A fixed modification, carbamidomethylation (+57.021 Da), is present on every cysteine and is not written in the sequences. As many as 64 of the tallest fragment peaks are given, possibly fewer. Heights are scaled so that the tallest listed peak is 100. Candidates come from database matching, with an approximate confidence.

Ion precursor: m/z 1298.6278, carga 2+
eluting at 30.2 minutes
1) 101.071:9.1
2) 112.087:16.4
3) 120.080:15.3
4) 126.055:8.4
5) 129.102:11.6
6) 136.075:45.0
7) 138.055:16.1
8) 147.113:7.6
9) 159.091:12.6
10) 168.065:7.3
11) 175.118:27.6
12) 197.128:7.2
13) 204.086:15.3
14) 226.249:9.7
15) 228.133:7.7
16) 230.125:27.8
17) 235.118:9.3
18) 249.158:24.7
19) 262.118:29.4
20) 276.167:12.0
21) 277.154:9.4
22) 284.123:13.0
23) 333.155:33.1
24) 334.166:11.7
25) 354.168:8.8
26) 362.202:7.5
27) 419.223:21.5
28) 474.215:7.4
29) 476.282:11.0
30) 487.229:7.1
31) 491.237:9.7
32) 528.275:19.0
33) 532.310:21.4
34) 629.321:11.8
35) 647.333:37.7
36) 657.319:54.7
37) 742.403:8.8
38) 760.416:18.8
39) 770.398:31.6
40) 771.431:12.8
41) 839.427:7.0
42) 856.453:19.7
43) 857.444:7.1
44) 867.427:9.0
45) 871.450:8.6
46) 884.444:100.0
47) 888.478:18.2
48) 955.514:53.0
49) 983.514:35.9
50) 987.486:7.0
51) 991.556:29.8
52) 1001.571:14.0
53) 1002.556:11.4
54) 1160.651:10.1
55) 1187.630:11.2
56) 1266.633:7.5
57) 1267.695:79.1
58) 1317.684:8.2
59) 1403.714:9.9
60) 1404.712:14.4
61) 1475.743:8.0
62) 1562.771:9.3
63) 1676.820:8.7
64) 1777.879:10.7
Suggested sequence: no confident match
Measured neutral mass: 2595.241 Da

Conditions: Peptides were generated by digestion with trypsin. Instrument: Orbitrap Exploris 480.